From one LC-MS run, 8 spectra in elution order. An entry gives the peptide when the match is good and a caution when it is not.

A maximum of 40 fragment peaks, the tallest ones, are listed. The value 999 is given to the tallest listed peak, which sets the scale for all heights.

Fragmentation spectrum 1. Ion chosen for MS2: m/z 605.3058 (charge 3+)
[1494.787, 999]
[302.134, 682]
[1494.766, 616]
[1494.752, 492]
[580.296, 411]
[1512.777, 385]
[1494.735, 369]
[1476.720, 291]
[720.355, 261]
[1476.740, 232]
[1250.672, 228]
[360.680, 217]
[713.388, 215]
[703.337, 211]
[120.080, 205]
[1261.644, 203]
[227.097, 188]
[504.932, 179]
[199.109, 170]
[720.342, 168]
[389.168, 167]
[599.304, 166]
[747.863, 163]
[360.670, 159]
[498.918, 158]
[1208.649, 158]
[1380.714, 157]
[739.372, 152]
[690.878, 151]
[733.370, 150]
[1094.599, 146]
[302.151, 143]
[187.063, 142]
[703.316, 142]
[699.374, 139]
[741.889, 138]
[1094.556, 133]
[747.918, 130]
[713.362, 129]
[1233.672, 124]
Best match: [Acetyl]-SRRYDSRTTIFSPEG (60%) or other (40%)
Measured neutral mass: 1812.896 Da
Assigned peaks:
| m/z | ion |
|---|---|
| 302.134 | y3+ +PEG |
| 389.168 | y4+ +S |
| 1094.556 | y10+ |
| 720.342 | b5+ |
| 360.670 | b5++ |
| 713.362 | b11++ |
| 1512.777 | b12+ +S |
| 703.316 | b5-NH3+ |
| 1261.644 | b10-NH3+ |
| 1494.752 | b12-H2O+ |
| 747.863 | b12-H2O++ |
| 599.304 | parent-H2O+++ |
| 120.080 | imm(F) |

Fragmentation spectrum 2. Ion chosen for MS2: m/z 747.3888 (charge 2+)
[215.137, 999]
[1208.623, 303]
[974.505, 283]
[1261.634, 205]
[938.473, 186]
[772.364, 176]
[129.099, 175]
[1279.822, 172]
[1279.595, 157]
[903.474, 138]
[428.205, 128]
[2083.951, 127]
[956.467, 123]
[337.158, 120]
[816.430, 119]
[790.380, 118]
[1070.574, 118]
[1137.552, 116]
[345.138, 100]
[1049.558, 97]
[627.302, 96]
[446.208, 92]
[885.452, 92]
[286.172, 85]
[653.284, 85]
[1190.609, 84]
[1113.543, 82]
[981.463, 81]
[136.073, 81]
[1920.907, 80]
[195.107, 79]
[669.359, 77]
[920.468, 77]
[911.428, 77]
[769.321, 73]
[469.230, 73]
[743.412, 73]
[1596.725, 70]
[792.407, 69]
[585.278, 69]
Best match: TLMTTPSLTPFTPS (60%) or SPTAHPLDHPPLDP (15%) or other (25%)
Measured neutral mass: 1492.763 Da
Assigned peaks (first sequence):
| m/z | ion |
|---|---|
| 1279.595 | y12+ |
| 215.137 | b2+ +TL |
| 1190.609 | b11+ |
| 1261.634 | y12-H2O+ |
| 627.302 | b6-H2O+ |

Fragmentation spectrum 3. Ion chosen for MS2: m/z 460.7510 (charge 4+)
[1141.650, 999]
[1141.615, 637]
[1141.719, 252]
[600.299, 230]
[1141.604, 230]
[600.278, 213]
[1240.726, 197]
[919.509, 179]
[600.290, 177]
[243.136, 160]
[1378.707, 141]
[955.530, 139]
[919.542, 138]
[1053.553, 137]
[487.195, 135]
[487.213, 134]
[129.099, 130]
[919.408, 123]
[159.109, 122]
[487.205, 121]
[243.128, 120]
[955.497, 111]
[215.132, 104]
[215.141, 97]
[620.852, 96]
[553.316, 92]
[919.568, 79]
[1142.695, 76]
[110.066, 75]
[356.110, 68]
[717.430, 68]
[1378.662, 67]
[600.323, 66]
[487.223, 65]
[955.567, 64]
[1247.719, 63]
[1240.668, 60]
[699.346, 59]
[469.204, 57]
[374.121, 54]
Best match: LEEDIVSVTHKAIEKE (90%)
Precursor mass error: +6.7 ppm
Matched intensity: 29%
Measured neutral mass: 1838.975 Da
Residues the ladder does not order: L1-E2, E3-D4, S7-V8, T9-H10, K11-E16
Assigned peaks:
| m/z | ion |
|---|---|
| 717.430 | y6+ |
| 955.530 | y8+ +TH |
| 1141.615 | y10+ +SV |
| 1240.668 | y11+ +V |
| 620.852 | y11++ |
| 243.136 | b2+ +LE |
| 487.205 | b4+ +ED |
| 600.290 | b5+ +I |
| 699.346 | b6+ +V |
| 469.204 | b4-H2O+ |
| 215.141 | a2+ |
| 356.110 | internal-EED-H2O |
| 374.121 | internal-EED |

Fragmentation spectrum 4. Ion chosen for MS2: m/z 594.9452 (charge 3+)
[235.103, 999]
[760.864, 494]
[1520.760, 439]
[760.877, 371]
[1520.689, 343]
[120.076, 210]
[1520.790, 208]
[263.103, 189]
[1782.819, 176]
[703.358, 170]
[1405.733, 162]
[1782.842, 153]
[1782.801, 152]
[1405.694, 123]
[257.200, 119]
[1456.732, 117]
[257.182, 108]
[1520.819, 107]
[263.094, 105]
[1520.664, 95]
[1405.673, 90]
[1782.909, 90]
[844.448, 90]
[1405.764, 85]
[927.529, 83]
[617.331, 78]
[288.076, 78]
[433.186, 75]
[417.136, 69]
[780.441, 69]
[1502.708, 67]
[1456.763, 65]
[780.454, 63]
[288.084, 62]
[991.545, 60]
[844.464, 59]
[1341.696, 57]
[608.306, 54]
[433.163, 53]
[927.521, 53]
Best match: DFDGDEIFHVDM[Oxidation]AKK (90%)
Precursor mass error: +11.6 ppm
Matched intensity: 54%
Measured neutral mass: 1781.814 Da
Residues the ladder does not order: D1-F2, G4-D5, E6-I7, H9-V10, D11-K15
Assigned peaks:
| m/z | ion |
|---|---|
| 608.306 | y5+ |
| 844.448 | y7+ +HV |
| 991.545 | y8+ +F |
| 617.331 | y10++ +EI |
| 1405.673 | y12+ +GD |
| 703.358 | y12++ |
| 1520.689 | y13+ +D |
| 760.864 | y13++ |
| 263.103 | b2+ +DF |
| 257.200 | y2-H2O+ |
| 780.441 | y7-CH4SO+ |
| 927.521 | y8-CH4SO+ |
| 1341.696 | y12-CH4SO+ |
| 1456.732 | y13-CH4SO+ |
| 1502.708 | y13-H2O+ |
| 417.136 | b4-H2O+ |
| 235.103 | a2+ |
| 1782.819 | parent+ |
| 288.084 | internal-DGD |

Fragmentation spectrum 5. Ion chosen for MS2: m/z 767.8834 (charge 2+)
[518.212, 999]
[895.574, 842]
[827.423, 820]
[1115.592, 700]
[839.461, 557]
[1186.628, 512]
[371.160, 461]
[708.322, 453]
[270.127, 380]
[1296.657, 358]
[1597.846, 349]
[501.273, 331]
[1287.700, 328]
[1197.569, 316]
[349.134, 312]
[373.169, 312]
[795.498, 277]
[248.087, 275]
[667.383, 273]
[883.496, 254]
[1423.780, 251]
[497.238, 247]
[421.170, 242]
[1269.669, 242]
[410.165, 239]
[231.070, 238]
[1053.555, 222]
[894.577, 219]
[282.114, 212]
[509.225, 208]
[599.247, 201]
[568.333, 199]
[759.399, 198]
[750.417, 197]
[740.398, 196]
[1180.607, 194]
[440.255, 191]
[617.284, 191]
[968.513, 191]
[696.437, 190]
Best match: VKGPDGLTAFEATDN (90%)
Precursor mass error: +13.8 ppm
Matched intensity: 29%
Measured neutral mass: 1533.752 Da
Residues the ladder does not order: V1-L7, T8-A9, F10-E11, D14-N15
Assigned peaks:
| m/z | ion |
|---|---|
| 248.087 | y2+ +DN |
| 349.134 | y3+ +T |
| 667.383 | b7+ |
| 839.461 | b9+ +TA |
| 1115.592 | b11+ +FE |
| 1186.628 | b12+ +A |
| 1287.700 | b13+ +T |
| 231.070 | y2-NH3+ |
| 750.417 | b8-H2O+ |
| 968.513 | b10-H2O+ |
| 1269.669 | b13-H2O+ |

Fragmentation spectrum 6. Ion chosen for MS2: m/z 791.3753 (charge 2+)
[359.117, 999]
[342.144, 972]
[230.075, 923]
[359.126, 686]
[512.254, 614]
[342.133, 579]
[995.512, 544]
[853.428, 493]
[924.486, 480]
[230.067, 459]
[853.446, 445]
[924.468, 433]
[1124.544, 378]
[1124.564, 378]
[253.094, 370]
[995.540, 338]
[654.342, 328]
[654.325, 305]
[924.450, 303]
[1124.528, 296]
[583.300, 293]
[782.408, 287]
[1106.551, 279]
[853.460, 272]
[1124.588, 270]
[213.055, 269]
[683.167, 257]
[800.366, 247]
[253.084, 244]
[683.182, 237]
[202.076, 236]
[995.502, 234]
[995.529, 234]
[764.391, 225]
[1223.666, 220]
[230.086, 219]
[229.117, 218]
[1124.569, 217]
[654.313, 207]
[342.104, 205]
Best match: NDEVEAAAQAAGIHDA (99%)
Precursor mass error: +18.6 ppm
Matched intensity: 51%
Measured neutral mass: 1580.736 Da
Residues the ladder does not order: N1-D2, G12-I13, H14-A16
Assigned peaks:
| m/z | ion |
|---|---|
| 342.144 | y3+ +HDA |
| 512.254 | y5+ +GI |
| 583.300 | y6+ +A |
| 654.325 | y7+ +A |
| 782.408 | y8+ +Q |
| 853.428 | y9+ +A |
| 924.450 | y10+ +A |
| 995.502 | y11+ +A |
| 1124.528 | y12+ +E |
| 230.075 | b2+ +ND |
| 359.117 | b3+ +E |
| 800.366 | b8+ |
| 764.391 | y8-H2O+ |
| 1106.551 | y12-H2O+ |
| 213.055 | b2-NH3+ |
| 342.104 | b3-NH3+ |
| 202.076 | a2+ |
| 229.117 | internal-EV |
| 253.094 | internal-HD |

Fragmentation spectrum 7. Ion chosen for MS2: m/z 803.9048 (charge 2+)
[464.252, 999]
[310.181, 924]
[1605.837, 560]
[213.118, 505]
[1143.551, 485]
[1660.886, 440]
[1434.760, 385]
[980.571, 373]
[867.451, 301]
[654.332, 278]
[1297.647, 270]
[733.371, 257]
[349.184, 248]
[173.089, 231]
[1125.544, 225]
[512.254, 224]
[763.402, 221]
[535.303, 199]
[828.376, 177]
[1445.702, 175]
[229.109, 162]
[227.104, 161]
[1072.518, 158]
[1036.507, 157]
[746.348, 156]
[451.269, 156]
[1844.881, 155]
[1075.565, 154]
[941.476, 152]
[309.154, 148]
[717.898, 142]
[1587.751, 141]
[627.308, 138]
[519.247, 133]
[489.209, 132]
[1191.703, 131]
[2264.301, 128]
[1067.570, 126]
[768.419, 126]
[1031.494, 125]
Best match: MPPTSEAASSLAPGPPP (90%)
Precursor mass error: +15.0 ppm
Matched intensity: 39%
Measured neutral mass: 1605.795 Da
Residues the ladder does not order: M1-P2, P3-L11, P13-G14
Assigned peaks:
| m/z | ion |
|---|---|
| 213.118 | y2+ +PP |
| 310.181 | y3+ +P |
| 464.252 | y5+ +PG |
| 535.303 | y6+ +A |
| 229.109 | b2+ +MP |
| 1072.518 | b11+ |
| 1143.551 | b12+ +A |
| 1297.647 | b14+ +PG |
| 1075.565 | y12-H2O+ |
| 1125.544 | b12-H2O+ |

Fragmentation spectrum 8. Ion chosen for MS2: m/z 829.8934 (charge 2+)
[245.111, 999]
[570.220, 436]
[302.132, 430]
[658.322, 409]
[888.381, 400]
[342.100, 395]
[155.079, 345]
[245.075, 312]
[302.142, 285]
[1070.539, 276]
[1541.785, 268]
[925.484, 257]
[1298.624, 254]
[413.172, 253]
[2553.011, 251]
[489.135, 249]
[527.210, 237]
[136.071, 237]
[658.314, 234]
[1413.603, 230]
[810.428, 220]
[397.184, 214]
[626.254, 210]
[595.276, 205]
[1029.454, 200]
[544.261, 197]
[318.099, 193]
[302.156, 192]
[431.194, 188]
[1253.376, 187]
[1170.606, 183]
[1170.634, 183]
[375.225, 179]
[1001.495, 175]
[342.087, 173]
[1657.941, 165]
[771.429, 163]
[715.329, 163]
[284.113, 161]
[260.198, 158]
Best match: NIDDSLIGGNASAEGPE (90%)
Precursor mass error: +17.5 ppm
Matched intensity: 42%
Measured neutral mass: 1657.772 Da
Residues the ladder does not order: N1-L6, G8-A11, S12-A13, P16-E17
Assigned peaks:
| m/z | ion |
|---|---|
| 245.111 | y2+ +PE |
| 302.132 | y3+ +G |
| 431.194 | y4+ +E |
| 888.381 | y10+ |
| 1001.495 | y11+ +I |
| 658.314 | b6+ |
| 771.429 | b7+ +I |
| 1070.539 | b11+ |
| 284.113 | y3-H2O+ |
| 413.172 | y4-H2O+ |
| 1298.624 | y14-H2O+ |
| 1413.603 | y15-H2O+ |
| 527.210 | b5-H2O+ |
| 810.428 | b8-H2O+ |
| 318.099 | internal-DDS |

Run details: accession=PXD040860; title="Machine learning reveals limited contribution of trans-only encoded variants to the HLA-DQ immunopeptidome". The sample is from Homo sapiens. Which protease was used? None; the peptides were measured undigested. MS used: TripleTOF 5600.